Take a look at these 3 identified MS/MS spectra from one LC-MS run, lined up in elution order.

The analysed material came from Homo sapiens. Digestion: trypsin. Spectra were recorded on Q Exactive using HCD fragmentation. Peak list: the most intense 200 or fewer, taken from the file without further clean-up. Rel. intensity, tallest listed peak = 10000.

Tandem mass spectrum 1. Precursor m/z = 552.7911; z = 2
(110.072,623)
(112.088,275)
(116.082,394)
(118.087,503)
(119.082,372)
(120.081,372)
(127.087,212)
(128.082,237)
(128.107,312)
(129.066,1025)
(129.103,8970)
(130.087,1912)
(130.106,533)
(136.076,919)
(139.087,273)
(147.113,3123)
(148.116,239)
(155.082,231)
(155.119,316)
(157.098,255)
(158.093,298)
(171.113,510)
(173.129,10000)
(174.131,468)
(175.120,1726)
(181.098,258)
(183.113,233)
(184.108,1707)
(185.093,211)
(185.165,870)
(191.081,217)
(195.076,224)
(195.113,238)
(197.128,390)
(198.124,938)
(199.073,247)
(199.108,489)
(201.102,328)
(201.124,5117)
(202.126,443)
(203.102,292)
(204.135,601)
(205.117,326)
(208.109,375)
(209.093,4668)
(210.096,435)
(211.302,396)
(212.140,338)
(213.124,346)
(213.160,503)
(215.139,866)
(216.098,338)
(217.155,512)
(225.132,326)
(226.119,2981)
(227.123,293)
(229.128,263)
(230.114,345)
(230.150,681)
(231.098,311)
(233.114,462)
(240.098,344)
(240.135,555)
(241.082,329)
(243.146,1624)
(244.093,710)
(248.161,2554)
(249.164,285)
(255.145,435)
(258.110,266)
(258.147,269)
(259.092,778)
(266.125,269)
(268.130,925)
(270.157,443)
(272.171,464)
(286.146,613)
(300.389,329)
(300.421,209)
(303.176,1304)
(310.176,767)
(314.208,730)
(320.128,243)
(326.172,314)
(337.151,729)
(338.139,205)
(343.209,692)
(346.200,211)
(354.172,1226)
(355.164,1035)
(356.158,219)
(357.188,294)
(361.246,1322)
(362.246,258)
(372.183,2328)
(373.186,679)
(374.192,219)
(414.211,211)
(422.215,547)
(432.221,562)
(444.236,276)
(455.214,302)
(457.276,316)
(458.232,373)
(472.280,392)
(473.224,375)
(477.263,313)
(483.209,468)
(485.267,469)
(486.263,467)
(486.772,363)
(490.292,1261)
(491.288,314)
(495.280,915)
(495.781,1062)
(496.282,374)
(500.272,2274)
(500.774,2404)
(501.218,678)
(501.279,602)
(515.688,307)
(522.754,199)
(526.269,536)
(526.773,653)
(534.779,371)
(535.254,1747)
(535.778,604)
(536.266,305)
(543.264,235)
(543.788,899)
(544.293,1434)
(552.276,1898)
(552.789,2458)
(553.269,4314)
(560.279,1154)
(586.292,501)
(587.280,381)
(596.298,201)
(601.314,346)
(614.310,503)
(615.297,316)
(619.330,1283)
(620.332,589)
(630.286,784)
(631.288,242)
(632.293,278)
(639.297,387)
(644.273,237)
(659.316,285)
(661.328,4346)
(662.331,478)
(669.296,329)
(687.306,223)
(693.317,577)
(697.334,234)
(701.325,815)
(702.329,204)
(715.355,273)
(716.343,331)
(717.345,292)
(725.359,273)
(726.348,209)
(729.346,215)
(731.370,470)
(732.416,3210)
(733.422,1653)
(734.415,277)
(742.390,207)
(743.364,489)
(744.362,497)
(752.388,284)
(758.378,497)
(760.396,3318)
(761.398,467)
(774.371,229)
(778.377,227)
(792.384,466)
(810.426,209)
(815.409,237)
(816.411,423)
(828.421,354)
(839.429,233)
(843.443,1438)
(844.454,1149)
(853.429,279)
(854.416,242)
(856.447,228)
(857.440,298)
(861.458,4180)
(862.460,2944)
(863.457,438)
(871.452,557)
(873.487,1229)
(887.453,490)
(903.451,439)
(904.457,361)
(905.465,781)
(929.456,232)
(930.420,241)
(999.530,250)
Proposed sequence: NKEIEELTK isolated at M+1 - very likely
Peak annotations: 129.103 y1-H2O, 130.087 y1-NH3, 130.106 y1-H2O isotope, 147.113 y1, 148.116 y1 isotope, 225.132 b2-H2O, 226.119 b2-NH3, 227.123 b2-NH3 isotope, 230.150 y2-H2O, 243.146 b2, 248.161 y2, 249.164 y2 isotope, 354.172 b3-H2O, 355.164 b3-NH3, 361.246 y3, 362.246 y3 isotope, 372.183 b3, 373.186 b3 isotope, 374.192 b3 2nd isotope, 457.276 a4, 472.280 y4-H2O, 473.224 int(EELT), 485.267 b4, 486.772 y8-NH3²⁺, 490.292 y4, 495.280 y8²⁺, 495.781 y8²⁺ isotope, 496.282 y8²⁺ 2nd isotope, 500.272 int(KEIE), 501.218 int(EIEE), 501.279 int(KEIE) isotope, 543.788 precursor-NH3²⁺, 544.293 precursor-NH3²⁺ isotope, 596.298 b5-H2O, 601.314 y5-H2O, 614.310 b5, 619.330 y5, 620.332 y5 isotope, 732.416 y6, 733.422 y6 isotope, 743.364 b6, 744.362 b6 isotope, 839.429 b7-NH3, 843.443 y7-H2O, 856.447 b7, 861.458 y7, 862.460 y7 isotope, 863.457 y7 2nd isotope

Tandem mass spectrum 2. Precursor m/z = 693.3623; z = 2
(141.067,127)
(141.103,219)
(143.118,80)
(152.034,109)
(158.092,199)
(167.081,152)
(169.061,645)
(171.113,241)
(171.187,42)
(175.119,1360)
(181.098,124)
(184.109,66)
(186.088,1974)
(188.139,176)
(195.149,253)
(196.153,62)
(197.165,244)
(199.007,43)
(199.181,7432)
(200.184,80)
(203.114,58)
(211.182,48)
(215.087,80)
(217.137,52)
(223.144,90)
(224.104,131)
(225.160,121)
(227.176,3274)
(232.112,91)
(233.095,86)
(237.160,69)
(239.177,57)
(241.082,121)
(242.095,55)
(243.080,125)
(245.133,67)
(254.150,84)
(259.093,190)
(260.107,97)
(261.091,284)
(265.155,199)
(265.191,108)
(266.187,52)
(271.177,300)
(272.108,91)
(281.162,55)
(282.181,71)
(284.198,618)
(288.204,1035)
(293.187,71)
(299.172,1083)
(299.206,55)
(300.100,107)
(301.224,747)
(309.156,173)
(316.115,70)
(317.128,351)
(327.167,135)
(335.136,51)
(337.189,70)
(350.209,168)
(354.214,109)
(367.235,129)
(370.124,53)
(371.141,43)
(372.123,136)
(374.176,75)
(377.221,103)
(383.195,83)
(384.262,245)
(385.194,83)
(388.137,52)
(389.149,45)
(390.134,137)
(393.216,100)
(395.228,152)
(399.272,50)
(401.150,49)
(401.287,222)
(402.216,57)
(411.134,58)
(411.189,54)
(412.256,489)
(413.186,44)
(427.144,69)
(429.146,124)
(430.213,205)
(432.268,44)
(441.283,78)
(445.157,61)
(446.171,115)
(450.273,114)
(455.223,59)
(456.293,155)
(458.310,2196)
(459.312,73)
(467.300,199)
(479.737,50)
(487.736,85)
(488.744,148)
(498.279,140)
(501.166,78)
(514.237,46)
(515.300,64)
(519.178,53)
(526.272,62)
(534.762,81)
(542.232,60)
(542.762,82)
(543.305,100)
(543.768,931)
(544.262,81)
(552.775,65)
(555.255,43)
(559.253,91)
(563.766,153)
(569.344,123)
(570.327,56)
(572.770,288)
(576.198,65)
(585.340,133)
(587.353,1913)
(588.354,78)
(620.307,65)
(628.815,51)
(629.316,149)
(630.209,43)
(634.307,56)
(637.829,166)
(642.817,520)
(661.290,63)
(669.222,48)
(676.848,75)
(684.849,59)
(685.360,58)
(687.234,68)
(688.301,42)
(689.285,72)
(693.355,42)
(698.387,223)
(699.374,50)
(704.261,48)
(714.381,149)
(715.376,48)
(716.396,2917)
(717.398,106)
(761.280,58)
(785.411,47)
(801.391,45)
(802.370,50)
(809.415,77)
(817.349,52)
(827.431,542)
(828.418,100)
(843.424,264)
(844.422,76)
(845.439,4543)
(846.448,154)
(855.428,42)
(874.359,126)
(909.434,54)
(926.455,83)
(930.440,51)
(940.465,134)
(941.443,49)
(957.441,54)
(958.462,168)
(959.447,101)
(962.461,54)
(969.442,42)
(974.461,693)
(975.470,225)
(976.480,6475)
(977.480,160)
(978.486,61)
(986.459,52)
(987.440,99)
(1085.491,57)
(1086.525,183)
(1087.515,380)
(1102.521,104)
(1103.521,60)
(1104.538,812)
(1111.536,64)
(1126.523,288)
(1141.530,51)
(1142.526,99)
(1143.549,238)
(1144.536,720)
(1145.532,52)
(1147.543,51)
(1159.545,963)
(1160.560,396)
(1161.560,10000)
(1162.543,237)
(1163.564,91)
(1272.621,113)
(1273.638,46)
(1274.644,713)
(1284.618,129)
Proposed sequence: LLGQM[Oxidation]E[Dehydrated]EEGILR - very likely
Peak annotations: 158.092 y1-NH3, 175.119 y1, 199.181 a2, 200.184 a2 isotope, 227.176 b2, 266.187 b3-H2O, 271.177 y2-NH3, 284.198 b3, 288.204 y2, 299.172 int(LGQ), 316.115 int(EEG), 370.124 int(E[Dehydrated]EE), 384.262 y3-NH3, 395.228 b4-NH3, 401.287 y3, 412.256 b4, 427.144 int(E[Dehydrated]EEG), 441.283 y4-NH3, 458.310 y4, 459.312 y4 isotope, 487.736 y8²⁺, 542.762 y9-H2O²⁺, 569.344 y5-H2O, 570.327 y5-NH3, 587.353 y5, 588.354 y5 isotope, 684.849 precursor-NH3²⁺, 698.387 y6-H2O, 699.374 y6-NH3, 716.396 y6, 717.398 y6 isotope, 809.415 y7-H2O, 827.431 y7, 957.441 y8-NH3, 974.461 y8, 975.470 y8 isotope, 1085.491 y9-NH3, 1102.521 y9, 1103.521 y9 isotope, 1141.530 y10-H2O, 1142.526 y10-NH3, 1159.545 y10, 1272.621 y11

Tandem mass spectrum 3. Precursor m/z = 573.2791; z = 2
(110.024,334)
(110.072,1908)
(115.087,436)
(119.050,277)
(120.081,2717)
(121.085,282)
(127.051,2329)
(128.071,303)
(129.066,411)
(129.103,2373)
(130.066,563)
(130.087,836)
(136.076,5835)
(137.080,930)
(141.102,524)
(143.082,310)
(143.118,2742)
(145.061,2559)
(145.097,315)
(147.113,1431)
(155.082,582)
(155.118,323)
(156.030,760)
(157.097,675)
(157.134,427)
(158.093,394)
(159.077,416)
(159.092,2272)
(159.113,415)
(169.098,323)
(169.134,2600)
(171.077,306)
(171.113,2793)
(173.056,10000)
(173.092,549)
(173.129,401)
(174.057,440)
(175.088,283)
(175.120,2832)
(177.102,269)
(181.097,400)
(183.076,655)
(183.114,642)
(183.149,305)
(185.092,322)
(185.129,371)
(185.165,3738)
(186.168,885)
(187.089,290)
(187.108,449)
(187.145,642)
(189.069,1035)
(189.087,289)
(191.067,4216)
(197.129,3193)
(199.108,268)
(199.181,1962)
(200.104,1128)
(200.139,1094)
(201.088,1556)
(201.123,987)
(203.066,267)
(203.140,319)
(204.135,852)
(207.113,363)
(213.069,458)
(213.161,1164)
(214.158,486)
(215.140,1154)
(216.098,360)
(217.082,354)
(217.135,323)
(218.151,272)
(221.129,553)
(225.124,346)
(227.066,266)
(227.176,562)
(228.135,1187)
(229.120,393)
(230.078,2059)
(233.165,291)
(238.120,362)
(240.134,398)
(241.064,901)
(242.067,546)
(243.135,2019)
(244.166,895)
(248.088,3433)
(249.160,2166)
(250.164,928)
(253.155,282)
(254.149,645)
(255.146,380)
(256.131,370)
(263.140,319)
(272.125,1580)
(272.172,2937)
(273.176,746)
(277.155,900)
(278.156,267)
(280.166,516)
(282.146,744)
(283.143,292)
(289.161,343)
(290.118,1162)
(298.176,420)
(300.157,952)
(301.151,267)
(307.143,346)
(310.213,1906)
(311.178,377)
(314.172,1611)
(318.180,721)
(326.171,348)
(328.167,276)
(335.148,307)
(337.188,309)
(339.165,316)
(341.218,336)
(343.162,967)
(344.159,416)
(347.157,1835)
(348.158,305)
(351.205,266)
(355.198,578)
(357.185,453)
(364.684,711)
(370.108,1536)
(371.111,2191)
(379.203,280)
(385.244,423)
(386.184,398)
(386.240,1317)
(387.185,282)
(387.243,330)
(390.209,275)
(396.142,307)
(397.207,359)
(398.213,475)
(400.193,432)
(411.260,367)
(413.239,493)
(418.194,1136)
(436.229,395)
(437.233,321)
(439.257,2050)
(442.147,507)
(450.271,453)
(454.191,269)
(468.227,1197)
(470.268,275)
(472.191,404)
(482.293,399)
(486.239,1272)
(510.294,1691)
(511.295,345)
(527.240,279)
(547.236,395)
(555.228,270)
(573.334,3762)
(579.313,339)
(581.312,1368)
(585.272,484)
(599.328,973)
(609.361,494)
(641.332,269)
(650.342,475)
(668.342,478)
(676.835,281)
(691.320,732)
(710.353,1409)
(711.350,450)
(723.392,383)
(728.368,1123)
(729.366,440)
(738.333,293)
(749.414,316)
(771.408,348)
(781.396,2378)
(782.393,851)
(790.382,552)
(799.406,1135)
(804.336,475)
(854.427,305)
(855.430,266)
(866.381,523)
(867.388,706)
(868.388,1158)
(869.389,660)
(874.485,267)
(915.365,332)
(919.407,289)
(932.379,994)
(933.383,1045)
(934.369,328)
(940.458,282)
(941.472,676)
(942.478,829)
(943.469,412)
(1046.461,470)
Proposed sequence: MGTPVLEAVGDG - near certain
Peak annotations: 173.056 y2-H2O, 174.057 y2-H2O isotope, 189.069 b2, 191.067 y2, 228.135 int(AVG), 230.078 y3-H2O, 238.120 int(GTP-H2O), 248.088 y3, 256.131 int(GTP), 272.125 int(VGD), 280.166 int(TPV-H2O), 282.146 int(EAV-H2O), 290.118 b3, 298.176 int(TPV), 300.157 int(EAV), 310.213 int(PVL), 314.172 int(LEA), 343.162 int(AVGD), 347.157 y4, 348.158 y4 isotope, 355.198 int(GTPV), 411.260 int(TPVL), 413.239 int(VLEA), 418.194 y5, 439.257 int(PVLE), 468.227 b5-H2O, 486.239 b5, 510.294 int(PVLEA), 511.295 int(PVLEA) isotope, 547.236 y6, 581.312 b6-H2O, 599.328 b6, 609.361 int(PVLEAV), 710.353 b7-H2O, 728.368 b7, 729.366 b7 isotope, 771.408 a8, 781.396 b8-H2O, 782.393 b8-H2O isotope, 799.406 b8